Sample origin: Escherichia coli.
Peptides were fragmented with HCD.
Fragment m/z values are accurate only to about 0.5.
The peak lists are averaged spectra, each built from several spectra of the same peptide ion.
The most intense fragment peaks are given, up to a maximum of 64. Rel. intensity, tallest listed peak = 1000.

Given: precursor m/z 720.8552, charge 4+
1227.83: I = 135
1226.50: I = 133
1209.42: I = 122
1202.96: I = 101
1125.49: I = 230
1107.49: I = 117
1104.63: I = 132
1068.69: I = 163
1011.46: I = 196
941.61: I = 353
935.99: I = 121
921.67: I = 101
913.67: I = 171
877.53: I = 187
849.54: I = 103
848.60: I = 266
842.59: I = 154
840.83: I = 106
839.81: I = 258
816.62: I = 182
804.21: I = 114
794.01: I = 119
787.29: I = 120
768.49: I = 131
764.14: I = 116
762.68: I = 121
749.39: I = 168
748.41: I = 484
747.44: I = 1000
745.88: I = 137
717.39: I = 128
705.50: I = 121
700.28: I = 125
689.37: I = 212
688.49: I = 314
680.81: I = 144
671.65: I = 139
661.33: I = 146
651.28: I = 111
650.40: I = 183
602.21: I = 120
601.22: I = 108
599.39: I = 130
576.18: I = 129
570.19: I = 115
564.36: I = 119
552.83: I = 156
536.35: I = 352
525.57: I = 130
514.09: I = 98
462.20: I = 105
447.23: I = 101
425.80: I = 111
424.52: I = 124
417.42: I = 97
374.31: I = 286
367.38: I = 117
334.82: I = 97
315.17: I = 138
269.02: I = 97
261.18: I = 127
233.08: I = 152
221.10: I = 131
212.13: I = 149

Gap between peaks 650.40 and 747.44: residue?
Gap: 97.04 | Match: proline (P) | Residue mass: 97.05

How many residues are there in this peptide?
Peptide length = 26 residues.

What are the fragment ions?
[(261.18, "b2"), (374.31, "y6^2"), (447.23, "b3"), (536.35, "y4"), (650.40, "y5"), (688.49, "b5"), (747.44, "y6"), (748.41, "y6 isotope"), (768.49, "b6-NH3"), (842.59, "b7"), (848.60, "y7"), (849.54, "y7 isotope"), (941.61, "b8"), (1068.69, "y9"), (1104.63, "b9"), (1125.49, "y10")]

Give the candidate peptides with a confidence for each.
LFWQLPGVYSTAAGYTGGYTPNPTYR
Est. probability: 99%

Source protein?
Peptide methionine sulfoxide reductase MsrA (msrA, P0A744), residues 59 to 84.